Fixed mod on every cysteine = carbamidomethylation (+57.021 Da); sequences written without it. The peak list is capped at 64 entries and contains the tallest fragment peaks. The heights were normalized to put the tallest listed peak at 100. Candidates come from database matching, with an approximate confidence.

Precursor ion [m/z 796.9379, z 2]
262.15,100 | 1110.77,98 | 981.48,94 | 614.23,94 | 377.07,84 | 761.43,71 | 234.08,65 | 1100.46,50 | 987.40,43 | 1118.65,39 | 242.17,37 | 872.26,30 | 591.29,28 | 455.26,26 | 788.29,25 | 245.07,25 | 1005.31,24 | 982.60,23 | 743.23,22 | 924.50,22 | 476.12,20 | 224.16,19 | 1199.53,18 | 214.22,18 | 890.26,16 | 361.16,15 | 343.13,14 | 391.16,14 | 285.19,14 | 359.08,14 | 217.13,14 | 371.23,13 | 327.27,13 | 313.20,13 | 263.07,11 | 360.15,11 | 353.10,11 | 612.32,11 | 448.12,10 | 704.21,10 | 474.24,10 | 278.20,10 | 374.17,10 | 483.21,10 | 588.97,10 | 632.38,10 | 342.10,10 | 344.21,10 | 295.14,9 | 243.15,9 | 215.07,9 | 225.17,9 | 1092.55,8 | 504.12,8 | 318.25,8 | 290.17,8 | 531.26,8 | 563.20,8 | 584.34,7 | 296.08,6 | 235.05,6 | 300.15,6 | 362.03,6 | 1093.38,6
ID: KIAGLEGYGLSISER [98%]
Theoretical neutral mass: 1591.8570 Da
Matched intensity: 36%
Bonds covered: 8 of 14
Precursor neutral mass: 1591.861 Da
Fragment annotation: 214.22 a2; 224.16 b2-H2O; 242.17 b2; 285.19 a3; 295.14 b3-H2O; 313.20 b3; 374.17 y3-NH3; 391.16 y3; 455.26 a5; 483.21 b5; 584.34 a6; 591.29 y5; 612.32 b6; 761.43 y7; 924.50 y8; 981.48 y9; 982.60 y9 isotope; 1092.55 y10-H2O; 1093.38 y10-H2O isotope; 1110.77 y10

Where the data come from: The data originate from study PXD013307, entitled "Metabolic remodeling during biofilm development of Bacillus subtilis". Sampled organism(s): Bacillus subtilis subsp. subtilis NCIB 3610 = ATCC 6051 = DSM 10. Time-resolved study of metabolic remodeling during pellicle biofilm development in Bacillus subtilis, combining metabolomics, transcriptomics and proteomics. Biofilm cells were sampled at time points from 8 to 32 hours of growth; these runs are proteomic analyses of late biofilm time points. Recorded for this sample: strain: NCIB 3610; material: pellicle biofilm cells; time: 32 h. The digest was prepared with trypsin. Fragmentation = HCD. Low-resolution MS/MS; allow 0.5 m/z on fragment masses.